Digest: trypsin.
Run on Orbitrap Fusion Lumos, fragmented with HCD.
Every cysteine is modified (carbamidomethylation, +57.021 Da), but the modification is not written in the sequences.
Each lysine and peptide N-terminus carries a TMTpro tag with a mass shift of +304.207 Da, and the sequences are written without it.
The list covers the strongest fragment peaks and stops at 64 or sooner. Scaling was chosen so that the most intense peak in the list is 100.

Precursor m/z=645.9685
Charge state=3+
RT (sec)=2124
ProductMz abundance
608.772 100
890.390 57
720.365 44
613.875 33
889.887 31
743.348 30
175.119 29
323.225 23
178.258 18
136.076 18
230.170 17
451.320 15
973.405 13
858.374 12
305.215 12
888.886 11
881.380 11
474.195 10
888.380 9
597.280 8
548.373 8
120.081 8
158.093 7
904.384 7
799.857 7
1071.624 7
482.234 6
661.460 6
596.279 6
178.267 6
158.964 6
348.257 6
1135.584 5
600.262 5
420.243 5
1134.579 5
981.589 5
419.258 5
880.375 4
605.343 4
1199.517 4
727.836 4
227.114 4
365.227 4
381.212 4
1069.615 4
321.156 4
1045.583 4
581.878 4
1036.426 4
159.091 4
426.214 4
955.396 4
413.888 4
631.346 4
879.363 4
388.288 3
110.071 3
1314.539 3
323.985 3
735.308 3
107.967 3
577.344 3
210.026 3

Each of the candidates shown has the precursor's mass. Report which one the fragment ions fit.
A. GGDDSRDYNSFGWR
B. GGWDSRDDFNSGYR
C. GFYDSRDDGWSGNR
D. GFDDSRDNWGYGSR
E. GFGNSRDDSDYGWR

GGWDSRDDFNSGYR, choice B. A count of matched b and y ions gives 3 for A, 13 for B, 2 for C, 4 for D and 2 for E.

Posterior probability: 99%
Ions assigned:
- 608.772: y10^2+
- 720.365: b4
- 743.348: y6
- 175.119: y1
- 136.076: imm. Y
- 973.405: y8
- 858.374: y7
- 305.215: tag ion
- 474.195: internal DSRD
- 597.280: b8^2+
- 120.081: imm. F
- 158.093: y1-NH3
- 799.857: b12^2+
- 482.234: y4
- 596.279: y5
- 600.262: y10-NH3^2+
- 419.258: b2
- 605.343: b3
- 1199.517: y10-NH3
- 727.836: b10^2+
- 321.156: y2-NH3
- 159.091: imm. W
- 955.396: y8-H2O
- 1314.539: y11-NH3
- 577.344: a3